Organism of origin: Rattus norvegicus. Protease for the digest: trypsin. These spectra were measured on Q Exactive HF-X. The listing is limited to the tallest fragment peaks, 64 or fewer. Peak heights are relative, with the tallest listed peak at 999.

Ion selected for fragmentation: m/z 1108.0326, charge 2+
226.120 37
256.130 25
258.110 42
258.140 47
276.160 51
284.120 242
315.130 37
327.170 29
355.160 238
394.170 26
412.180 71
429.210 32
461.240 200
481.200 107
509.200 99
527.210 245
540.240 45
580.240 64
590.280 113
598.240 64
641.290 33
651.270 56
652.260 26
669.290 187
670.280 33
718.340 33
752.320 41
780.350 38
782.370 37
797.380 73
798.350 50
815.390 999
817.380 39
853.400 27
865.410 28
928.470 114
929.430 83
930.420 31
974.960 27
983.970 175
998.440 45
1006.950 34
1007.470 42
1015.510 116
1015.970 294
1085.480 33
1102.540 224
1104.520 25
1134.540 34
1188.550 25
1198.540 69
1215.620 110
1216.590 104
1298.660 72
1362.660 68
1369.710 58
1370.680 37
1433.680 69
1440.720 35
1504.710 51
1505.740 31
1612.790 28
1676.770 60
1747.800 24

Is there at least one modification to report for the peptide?
Yes, the peptide has oxidation on M11.

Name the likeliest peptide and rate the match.
AIPGEAGDAAM[+15.9949]LSSLPQEGQEK (99%)

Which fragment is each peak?
internal-PQ = 226.120, internal-QE = 258.110, y2-18 = 258.140, y2 = 276.160, internal-QEG = 315.130, internal-PQE = 355.160, internal-PQEG = 412.180, y4 = 461.240, internal-PGEAGD = 527.210, internal-PQEGQ = 540.240, y5 = 590.280, y6 = 718.340, b9 = 782.370, y7-18 = 797.380, y7-17 = 798.350, y7 = 815.390, b10 = 853.400, y17-18(2+) = 865.410, y8 = 928.470, y18-17(2+) = 930.420, y20-64(2+) = 983.970, y20-18(2+) = 1006.950, y20-17(2+) = 1007.470, y9 = 1015.510, y20(2+) = 1015.970, y10 = 1102.540, y11 = 1215.620, y12-64 = 1298.660, y12 = 1362.660, y13 = 1433.680, y14 = 1504.710, y16-64 = 1612.790, y16 = 1676.770, y17 = 1747.800

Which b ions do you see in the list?
b9 and b10.

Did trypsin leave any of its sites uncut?
No.

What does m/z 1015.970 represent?
m/z 1015.970 = y20(2+); the last 20 residues (PGEAGDAAMLSSLPQEGQEK), charge 2+.

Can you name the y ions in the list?
y2, y4, y5, y6, y7, y8, y9, y10, y11, y12, y13, y14, y16, y17 and y20.